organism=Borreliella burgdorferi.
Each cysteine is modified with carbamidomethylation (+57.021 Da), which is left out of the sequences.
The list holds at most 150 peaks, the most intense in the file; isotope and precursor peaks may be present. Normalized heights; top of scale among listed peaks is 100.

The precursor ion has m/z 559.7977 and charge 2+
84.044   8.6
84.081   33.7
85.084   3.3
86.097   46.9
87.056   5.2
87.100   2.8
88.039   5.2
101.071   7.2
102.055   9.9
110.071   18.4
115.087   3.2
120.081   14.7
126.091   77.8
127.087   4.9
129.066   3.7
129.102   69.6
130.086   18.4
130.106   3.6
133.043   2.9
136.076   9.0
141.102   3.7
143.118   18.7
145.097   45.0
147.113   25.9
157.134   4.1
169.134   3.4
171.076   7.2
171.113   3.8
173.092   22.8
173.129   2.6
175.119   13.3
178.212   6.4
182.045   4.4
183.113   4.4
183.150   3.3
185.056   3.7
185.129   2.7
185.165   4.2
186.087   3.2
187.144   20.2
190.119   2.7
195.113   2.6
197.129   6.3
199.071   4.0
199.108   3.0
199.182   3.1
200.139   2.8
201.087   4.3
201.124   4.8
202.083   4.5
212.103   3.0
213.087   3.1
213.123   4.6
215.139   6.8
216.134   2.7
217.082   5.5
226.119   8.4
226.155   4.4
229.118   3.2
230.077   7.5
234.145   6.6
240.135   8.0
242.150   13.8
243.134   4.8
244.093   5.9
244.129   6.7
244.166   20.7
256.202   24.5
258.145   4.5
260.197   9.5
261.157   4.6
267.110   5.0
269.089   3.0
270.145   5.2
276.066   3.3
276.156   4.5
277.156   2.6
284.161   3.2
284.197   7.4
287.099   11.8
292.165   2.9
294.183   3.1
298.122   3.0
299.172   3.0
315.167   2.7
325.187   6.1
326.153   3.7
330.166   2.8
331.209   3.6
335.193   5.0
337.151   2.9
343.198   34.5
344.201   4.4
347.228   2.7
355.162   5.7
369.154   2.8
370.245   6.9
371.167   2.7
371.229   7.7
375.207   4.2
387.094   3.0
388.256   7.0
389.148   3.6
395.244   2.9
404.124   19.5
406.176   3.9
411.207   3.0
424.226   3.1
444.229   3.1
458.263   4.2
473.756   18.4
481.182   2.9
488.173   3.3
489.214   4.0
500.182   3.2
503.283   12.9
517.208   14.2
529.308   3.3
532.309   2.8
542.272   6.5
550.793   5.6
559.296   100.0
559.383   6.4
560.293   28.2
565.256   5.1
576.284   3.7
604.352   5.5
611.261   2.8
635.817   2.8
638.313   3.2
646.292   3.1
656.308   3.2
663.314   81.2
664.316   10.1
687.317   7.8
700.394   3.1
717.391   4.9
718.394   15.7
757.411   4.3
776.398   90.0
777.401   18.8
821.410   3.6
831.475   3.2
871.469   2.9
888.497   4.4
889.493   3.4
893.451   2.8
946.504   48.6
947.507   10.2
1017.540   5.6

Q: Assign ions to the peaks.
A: 147.113 is y1 +K; 260.197 is y2 +L; 388.256 is y3 +Q; 503.283 is y4 +D; 663.314 is y5 +C; 776.398 is y6 +I; 946.504 is y7 +K[Acetyl]; 473.756 is y7^2; 1017.540 is y8 +A; 173.092 is b2 +TA; 343.198 is b3 +K[Acetyl]; 129.102 is y1-H2O; 130.086 is y1-NH3; 370.245 is y3-H2O; 371.229 is y3-NH3; 646.292 is y5-NH3; 325.187 is b3-H2O; 145.097 is a2; 550.793 is precursor-H2O^2; 242.150 is internal AK[Acetyl]; 244.093 is internal DQ; 256.202 is internal K[Acetyl]I-CO; 276.066 is internal CD; 284.197 is internal K[Acetyl]I; 389.148 is internal ICD; 404.124 is internal CDQ; 444.229 is internal K[Acetyl]IC; 517.208 is internal ICDQ; 84.044 is immonium Q-NH3; 84.081 is immonium K-NH3; 86.097 is immonium L/I; 88.039 is immonium D; 101.071 is immonium Q; 126.091 is immonium K(ac)-NH3; 133.043 is immonium C(cam); 143.118 is immonium K(ac); 85.084 is immonium K-NH3 isotope; 87.100 is immonium L/I isotope; 130.106 is y1-H2O isotope; 344.201 is b3 isotope; 664.316 is y5 isotope; 777.401 is y6 isotope; 947.507 is y7 isotope

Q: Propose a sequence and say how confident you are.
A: TAK[Acetyl]ICDQLK (probable)

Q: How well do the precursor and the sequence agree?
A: The m/z should be 559.7973 in theory, so the error is +0.6 ppm.

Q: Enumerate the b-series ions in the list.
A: b2 and b3.

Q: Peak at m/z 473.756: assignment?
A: The peak at m/z 473.756 is assigned to y7^2, which represents the last 7 residues (KICDQLK), charge 2+.

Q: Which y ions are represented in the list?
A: y1, y2, y3, y4, y5, y6, y7 and y8.